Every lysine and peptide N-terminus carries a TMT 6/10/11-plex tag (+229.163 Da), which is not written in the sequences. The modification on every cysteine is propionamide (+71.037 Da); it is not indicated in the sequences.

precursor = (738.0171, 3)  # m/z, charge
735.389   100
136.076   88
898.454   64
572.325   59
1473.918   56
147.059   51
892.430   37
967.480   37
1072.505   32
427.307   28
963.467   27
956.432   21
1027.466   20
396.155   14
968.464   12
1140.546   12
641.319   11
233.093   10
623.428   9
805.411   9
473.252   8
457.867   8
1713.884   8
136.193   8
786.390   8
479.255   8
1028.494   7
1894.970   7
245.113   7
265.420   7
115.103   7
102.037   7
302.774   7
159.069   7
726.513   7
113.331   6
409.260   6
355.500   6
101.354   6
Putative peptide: DAGVYYCLASNNYGM(+15.99)VR
Confidence in the match: 99%
PTMs: oxidation on M15; Chemical formula: C93[13C]4H147N24[15N]O30S2; Calculated monoisotopic mass: 2211.0292 Da; Mass error: +0.1 ppm; Bond coverage: 8 of 16; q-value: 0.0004; Source protein: Contactin-1 (Cntn1, P12960); Taxon: Mus musculus; Precursor neutral mass: 2211.029 Da; Order taken from the database: D1-G3, S10-N12, Y13-R17
Interpreted peaks: 136.076 [Imm-Y], 473.252 [b3], 572.325 [b4], 641.319 [y5], 735.389 [b5], 892.430 [y8-CH4SO], 898.454 [b6], 956.432 [y8], 963.467 [y9-CH4SO], 1027.466 [y9], 1072.505 [b7], 1140.546 [y10]

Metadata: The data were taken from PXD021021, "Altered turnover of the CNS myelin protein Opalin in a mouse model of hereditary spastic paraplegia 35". The sample was taken from Mus musculus. Experimental condition: material: brain myelin; mixed conditions: wild type and FA2H knockout at 6, 13 and 17 months. The proteins underwent trypsin digestion. The instrument was LTQ Orbitrap Velos. Fragment peaks have been charge-reduced to 1+ wherever their charge could be determined.